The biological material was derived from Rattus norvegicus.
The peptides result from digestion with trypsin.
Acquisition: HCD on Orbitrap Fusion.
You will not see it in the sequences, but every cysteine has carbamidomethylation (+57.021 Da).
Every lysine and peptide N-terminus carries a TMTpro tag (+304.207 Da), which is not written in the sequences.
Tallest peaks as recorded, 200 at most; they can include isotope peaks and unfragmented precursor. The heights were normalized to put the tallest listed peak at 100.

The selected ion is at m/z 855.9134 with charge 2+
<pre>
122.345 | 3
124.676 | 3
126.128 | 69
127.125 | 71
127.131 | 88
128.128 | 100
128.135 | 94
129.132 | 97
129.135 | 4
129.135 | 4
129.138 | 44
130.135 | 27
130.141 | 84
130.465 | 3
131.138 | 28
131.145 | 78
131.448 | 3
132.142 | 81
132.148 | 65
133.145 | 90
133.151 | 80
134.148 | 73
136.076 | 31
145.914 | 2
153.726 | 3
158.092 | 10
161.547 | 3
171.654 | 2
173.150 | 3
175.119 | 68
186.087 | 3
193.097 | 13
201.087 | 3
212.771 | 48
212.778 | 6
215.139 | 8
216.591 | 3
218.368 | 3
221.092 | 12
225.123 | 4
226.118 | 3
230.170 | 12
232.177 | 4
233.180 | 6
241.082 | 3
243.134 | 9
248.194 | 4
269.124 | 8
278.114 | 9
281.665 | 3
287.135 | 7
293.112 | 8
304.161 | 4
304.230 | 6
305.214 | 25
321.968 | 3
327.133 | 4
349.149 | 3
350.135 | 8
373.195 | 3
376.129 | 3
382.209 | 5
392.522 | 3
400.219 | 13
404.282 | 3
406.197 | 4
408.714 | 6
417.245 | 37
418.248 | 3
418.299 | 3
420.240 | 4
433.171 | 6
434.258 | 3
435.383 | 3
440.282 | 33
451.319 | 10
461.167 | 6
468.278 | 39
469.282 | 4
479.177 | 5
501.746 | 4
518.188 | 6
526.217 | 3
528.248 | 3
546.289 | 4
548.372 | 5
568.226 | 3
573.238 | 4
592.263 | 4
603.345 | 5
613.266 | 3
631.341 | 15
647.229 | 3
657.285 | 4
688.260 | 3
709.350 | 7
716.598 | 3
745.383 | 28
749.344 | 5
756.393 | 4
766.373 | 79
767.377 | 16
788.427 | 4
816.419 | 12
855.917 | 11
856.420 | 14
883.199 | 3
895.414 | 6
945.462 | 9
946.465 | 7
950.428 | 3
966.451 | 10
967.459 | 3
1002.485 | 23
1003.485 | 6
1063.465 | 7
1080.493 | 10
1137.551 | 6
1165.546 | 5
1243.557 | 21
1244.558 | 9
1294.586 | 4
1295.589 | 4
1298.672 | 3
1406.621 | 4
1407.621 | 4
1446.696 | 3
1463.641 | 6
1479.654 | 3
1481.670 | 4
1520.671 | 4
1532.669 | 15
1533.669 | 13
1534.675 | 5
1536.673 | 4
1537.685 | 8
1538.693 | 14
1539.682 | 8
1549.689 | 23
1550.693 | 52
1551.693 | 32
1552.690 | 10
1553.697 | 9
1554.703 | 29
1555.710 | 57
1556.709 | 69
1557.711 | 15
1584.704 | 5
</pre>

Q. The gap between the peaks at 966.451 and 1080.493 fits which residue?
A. The residue mass of asparagine (N) is 114.043, which matches the gap of 114.042.

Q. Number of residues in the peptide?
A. Peptide length = 11 residues.

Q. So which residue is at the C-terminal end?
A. R, that is, arginine.

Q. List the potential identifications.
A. YYNAEGYELER, 90%

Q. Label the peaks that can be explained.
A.
128.128,reporter ion
129.132,reporter ion
128.135,reporter ion
133.145,reporter ion
127.131,reporter ion
130.141,reporter ion
132.142,reporter ion
133.151,reporter ion
766.373,y6
131.145,reporter ion
134.148,reporter ion
127.125,reporter ion
126.128,reporter ion
175.119,y1
132.148,reporter ion
129.138,reporter ion
468.278,b1
417.245,y3
440.282,a1
136.076,Y immonium
745.383,b3
131.138,reporter ion
130.135,reporter ion
305.214,intact tag
1002.485,b6
1243.557,y10
767.377,y6 M+1
631.341,b2
856.420,parent++ M+1
193.097,internal GY-CO
400.219,y3-NH3
816.419,b4
221.092,internal GY
855.917,parent++
158.092,y1-NH3
1080.493,y9
966.451,y8
243.134,internal EL
278.114,internal YN
1244.558,y10 M+1
945.462,b5
350.135,internal EGY
215.139,internal EL-CO
293.112,internal YE
709.350,y5
1063.465,y9-NH3
946.465,b5 M+1
287.135,y2-NH3
1137.551,a7
895.414,y7
1003.485,b6 M+1
1165.546,b7
749.344,y6-NH3
479.177,internal EGYE
603.345,a2
225.123,internal EL-H2O
129.135,reporter ion
788.427,a4
406.197,internal YEL
304.161,y2
546.289,y4
1294.586,b8
129.135,reporter ion
1295.589,b8 M+1
469.282,b1 M+1
967.459,y8 M+1
349.149,internal YNA
186.087,internal NA
418.248,y3 M+1
201.087,internal AE

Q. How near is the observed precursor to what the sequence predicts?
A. -5.8 ppm, based on a calculated m/z of 855.9184.

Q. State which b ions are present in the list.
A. b1, b2, b3, b4, b5, b6, b7 and b8.

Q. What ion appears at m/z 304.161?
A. Peak at m/z 304.161, assigned y2: the last 2 residues (ER), charge 1+.